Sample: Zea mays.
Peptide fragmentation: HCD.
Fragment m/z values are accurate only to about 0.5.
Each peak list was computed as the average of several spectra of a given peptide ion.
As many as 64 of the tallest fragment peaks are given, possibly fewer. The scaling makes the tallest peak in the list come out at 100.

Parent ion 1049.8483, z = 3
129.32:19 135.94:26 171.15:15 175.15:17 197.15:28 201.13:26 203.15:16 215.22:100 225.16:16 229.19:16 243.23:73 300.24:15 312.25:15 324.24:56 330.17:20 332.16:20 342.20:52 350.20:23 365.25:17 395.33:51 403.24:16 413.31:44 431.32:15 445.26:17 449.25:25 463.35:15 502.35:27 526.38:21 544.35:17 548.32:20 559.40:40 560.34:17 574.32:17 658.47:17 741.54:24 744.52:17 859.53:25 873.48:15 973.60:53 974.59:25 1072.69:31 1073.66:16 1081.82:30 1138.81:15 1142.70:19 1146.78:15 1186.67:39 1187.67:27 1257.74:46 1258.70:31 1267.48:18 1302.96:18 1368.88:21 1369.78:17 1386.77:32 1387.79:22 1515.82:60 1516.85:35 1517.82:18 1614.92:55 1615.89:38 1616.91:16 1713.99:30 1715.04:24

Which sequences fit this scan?
EIVAMAEEIGYEVVVEEANVNSNVGHFAK - 99%

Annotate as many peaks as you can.
201.13 (y_2-17), 215.22 (a_2), 225.16 (b_2-18), 243.23 (b_2), 324.24 (b_3-18), 342.20 (b_3), 365.25 (y_3), 395.33 (b_4-18), 413.31 (b_4), 502.35 (y_4), 526.38 (b_5-18), 544.35 (b_5), 559.40 (y_5), 560.34 (y_5 13C), 658.47 (y_6), 744.52 (b_7), 859.53 (y_8), 873.48 (b_8), 973.60 (y_9), 974.59 (y_9 13C), 1072.69 (y_10), 1073.66 (y_10 13C), 1081.82 (y_20^2), 1186.67 (y_11), 1187.67 (y_11 13C), 1257.74 (y_12), 1258.70 (y_12 13C), 1267.48 (y_23^2), 1302.96 (y_24^2), 1386.77 (y_13), 1387.79 (y_13 13C), 1515.82 (y_14), 1516.85 (y_14 13C), 1614.92 (y_15), 1615.89 (y_15 13C), 1713.99 (y_16), 1715.04 (y_16 13C)

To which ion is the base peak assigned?
m/z 215.22: a_2, the first 2 residues (EI), charge 1+, minus CO.

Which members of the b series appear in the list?
b2, b3, b4, b5, b7 and b8.

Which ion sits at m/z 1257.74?
At m/z 1257.74 the ion is y_12, which denotes the last 12 residues (ANVNSNVGHFAK), charge 1+.